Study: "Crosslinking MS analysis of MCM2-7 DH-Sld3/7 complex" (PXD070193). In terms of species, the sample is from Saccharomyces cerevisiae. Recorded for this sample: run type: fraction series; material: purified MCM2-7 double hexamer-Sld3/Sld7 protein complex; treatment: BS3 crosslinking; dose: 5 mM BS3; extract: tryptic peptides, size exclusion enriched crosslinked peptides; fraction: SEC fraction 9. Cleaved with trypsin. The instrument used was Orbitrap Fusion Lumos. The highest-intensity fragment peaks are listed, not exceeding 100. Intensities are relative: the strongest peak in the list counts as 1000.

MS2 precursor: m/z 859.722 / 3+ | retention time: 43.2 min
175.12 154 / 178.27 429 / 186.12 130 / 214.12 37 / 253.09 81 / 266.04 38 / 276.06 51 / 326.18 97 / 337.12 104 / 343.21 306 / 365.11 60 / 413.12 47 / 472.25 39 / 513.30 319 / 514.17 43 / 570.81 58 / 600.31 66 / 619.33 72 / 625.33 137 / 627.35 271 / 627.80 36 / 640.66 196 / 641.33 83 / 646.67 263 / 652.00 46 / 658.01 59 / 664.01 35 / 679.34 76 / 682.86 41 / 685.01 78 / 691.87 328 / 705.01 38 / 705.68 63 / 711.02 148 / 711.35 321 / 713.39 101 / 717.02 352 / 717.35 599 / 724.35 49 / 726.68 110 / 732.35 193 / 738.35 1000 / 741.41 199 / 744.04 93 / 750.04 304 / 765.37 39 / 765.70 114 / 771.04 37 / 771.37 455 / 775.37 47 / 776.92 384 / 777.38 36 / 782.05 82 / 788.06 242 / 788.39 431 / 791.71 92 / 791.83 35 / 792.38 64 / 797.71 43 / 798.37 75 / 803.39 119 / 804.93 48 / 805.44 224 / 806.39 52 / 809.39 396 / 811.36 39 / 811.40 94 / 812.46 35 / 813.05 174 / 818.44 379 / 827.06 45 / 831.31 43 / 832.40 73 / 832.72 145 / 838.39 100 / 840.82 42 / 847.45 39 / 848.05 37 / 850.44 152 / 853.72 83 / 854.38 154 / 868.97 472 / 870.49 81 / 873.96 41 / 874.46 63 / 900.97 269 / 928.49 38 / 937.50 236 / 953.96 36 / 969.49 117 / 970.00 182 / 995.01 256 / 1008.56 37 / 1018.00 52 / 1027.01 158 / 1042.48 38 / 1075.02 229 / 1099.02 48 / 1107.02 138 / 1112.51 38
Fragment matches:
y1 175.12
b2 266.04
y3-NH3 326.18
a3 337.12
y3 343.21
b3 365.11
internal C[Carbamidomethyl]DH 413.12
y4 472.25
y9 2+ 513.30
internal C[Carbamidomethyl]DHT 514.17
y10 2+ 570.81
y5 600.31
y11 2+ 627.35
y12-H2O 2+ 682.86
y12 2+ 691.87
y6 713.39
y19 3+ 738.35
y13 2+ 741.41
y20 3+ 771.37
y14 2+ 776.92
y21 3+ 809.39
y7 812.46
y15-CH4SO 2+ 818.44
parent-CH4SO 3+ 838.39
y15 2+ 850.44
parent-H2O 3+ 853.72
y16-CH4SO 2+ 868.97
y16 2+ 900.97
y17-CH4SO 2+ 937.50
y17 2+ 969.49
y17 2+ M+1 970.00
y18-CH4SO 2+ 995.01
y9-NH3 1008.56
y18-H2O 2+ 1018.00
y18 2+ 1027.01
y19-CH4SO 2+ 1075.02
y19 2+ 1107.02
Candidates:
1. C[Trioxidation]NVC[Carbamidomethyl]DHTM[Oxidation]AVEIDRGVIQEPAR (prob. 0.85)
Theoretical neutral mass: 2576.1418 Da
Share of listed intensity explained: 51%
Bond coverage: 19 of 21
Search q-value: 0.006